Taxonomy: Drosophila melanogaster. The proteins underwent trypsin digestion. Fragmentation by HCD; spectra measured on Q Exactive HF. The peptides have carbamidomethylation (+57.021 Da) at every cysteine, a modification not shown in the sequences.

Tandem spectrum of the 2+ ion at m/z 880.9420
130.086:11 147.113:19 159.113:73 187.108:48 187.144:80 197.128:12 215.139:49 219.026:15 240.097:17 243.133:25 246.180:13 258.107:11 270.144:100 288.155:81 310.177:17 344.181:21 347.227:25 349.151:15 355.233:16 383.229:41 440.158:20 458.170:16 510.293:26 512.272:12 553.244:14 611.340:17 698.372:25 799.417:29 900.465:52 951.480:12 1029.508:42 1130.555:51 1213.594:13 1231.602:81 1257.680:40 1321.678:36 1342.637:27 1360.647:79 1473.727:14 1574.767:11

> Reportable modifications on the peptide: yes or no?
No modification to report.

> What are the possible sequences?
SVTIETTETTSTYTVK (99%)

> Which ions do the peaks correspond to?
y1-NH3 = 130.086; y1 = 147.113; a2 = 159.113; b2 = 187.108; internal-TI-CO = 187.144; internal-TI-H2O = 197.128; internal-TI = 215.139; internal-IE = 243.133; y2 = 246.180; b3-H2O = 270.144; b3 = 288.155; internal-TIE = 344.181; y3 = 347.227; b4-H2O = 383.229; y4 = 510.293; b5-H2O = 512.272; y5 = 611.340; y6 = 698.372; y7 = 799.417; y8 = 900.465; y9 = 1029.508; y10 = 1130.555; y11-H2O = 1213.594; y11 = 1231.602; y12-H2O = 1342.637; y12 = 1360.647; y13 = 1473.727; y14 = 1574.767

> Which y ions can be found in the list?
y1, y2, y3, y4, y5, y6, y7, y8, y9, y10, y11, y12, y13 and y14.

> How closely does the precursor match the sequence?
By calculation the m/z is 880.9436, which means an error of -1.9 ppm.

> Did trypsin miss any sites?
None.

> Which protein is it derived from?
Titin (sls, Q9I7U4), residues 17610 to 17625.